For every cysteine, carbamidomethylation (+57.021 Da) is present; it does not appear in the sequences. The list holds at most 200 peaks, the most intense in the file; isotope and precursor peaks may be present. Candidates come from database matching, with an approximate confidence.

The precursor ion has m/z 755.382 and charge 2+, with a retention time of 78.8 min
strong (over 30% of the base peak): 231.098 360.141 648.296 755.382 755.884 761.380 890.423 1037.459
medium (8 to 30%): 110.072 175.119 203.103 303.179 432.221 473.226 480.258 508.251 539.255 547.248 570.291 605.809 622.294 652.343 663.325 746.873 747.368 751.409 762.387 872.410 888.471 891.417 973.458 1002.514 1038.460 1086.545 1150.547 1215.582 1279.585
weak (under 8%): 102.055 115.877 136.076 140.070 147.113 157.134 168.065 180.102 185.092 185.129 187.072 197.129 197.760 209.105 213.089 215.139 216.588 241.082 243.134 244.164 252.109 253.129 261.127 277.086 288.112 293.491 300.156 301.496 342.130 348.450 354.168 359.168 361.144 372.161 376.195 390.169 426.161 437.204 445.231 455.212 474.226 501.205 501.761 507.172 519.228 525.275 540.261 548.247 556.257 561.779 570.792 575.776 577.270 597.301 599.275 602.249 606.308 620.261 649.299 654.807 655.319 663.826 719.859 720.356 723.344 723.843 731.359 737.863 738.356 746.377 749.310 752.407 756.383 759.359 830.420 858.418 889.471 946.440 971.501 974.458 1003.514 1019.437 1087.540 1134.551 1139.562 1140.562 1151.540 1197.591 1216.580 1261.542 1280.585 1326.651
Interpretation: ALDAHNHVLYSNR - 0.99
Mods: none
Theoretical neutral mass: 1508.7484 Da
Explained intensity: 44%
Backbone bonds with an ion: 11 of 12
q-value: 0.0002
Source protein: Stress-induced-phosphoprotein 1 (STIP1, A0A8V0X7X7)
Position in protein: 39-51
Protein's organism: Gallus gallus
Cleavage: one end was not made by the enzyme
Stretches of unproven order: S11-N12
Fragment annotation:
110.072: imm. H
136.076: imm. Y
157.134: a2
175.119: y1
185.129: b2
300.156: b3
359.168: y3-NH3
376.195: y3
480.258: a5
501.761: y8++
508.251: b5
539.255: y4
540.261: y4 isotope
561.779: y9-NH3++
570.291: y9++
570.792: y9++ isotope
597.301: y10-NH3++
605.809: y10++
606.308: y10++ isotope
622.294: b6
652.343: y5
654.807: y11-NH3++
663.325: y11++
663.826: y11++ isotope
719.859: y12++
720.356: y12++ isotope
731.359: a7
746.377: precursor-H2O++
746.873: precursor-NH3++
747.368: precursor-NH3++ isotope
751.409: y6
752.407: y6 isotope
755.382: precursor++
755.884: precursor++ isotope
756.383: precursor++ 2nd isotope
759.359: b7
858.418: b8
888.471: y7
889.471: y7 isotope
971.501: b9
1002.514: y8
1003.514: y8 isotope
1139.562: y9
1140.562: y9 isotope

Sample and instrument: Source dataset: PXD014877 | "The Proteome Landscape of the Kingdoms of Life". Conditions of this sample: organism: Gallus gallus; fraction: high-pH fraction 7. The protease used was trypsin. Fragmentation was carried out by HCD, with Q Exactive as the instrument.